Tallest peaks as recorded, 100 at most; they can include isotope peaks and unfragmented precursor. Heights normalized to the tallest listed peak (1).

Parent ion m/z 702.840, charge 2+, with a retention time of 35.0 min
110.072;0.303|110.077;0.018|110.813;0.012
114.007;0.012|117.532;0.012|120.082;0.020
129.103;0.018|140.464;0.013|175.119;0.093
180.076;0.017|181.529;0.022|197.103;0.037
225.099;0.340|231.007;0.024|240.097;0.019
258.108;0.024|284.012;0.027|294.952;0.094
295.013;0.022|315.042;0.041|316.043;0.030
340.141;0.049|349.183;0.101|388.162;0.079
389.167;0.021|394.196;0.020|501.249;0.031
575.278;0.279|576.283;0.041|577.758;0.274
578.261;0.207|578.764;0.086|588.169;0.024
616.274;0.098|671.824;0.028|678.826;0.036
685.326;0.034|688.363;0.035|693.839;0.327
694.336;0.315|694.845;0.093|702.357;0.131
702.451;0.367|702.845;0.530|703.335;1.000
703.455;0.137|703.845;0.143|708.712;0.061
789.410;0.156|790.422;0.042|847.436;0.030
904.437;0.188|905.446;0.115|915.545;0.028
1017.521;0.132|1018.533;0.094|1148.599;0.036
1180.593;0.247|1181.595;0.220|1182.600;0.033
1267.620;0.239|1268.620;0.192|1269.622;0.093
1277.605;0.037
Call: HSYIDTIPQ(+0.98)SSR
Match confidence: 0.99
PTMs: deamidation on Q9; Molecular formula: C60H93N17O22; Theoretical neutral mass: 1403.6681 Da; Matched intensity: 56%; From protein: Cyclin-dependent kinase-like 5 (CDKL5, O76039); Protein's organism: Homo sapiens
Peak annotations: H immonium (110.072), y1 (175.119), a2 (197.103), b2 (225.099), y3 (349.183), b3 (388.162), b3 M+1 (389.167), b4 (501.249), y5 (575.278), y5 M+1 (576.283), b5 (616.274), y6 (688.363), prec-H2O^2 (693.839), prec-H2O^2 M+1 (694.336), prec^2 (702.845), y7 (789.410), y8 (904.437), y8 M+1 (905.446), y9 (1017.521), y10 (1180.593), y10 M+1 (1181.595), y10 M+2 (1182.600), y11 (1267.620), y11 M+1 (1268.620), y11 M+2 (1269.622)

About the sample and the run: Organism(s): Homo sapiens. Digestion protease: trypsin. The data were collected using HCD fragmentation.